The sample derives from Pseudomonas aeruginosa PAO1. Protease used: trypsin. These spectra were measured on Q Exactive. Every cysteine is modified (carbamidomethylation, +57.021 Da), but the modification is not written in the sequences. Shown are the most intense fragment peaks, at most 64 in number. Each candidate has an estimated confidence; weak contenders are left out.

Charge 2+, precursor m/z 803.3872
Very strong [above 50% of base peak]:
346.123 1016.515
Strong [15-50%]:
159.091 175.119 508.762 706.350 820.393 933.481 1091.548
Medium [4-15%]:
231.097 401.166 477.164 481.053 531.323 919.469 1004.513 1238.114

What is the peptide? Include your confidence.
TEDMLPICDKLDR [99%]

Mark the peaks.
1016.515 y8+, 346.123 b3+, 508.762 y8++, 175.119 y1+, 231.097 b2+, 477.164 b4+, 531.323 y4+, 919.469 y7+

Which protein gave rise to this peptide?
Probable transcarboxylase subunit (PA5435, Q9HTD1), residues 31 to 43.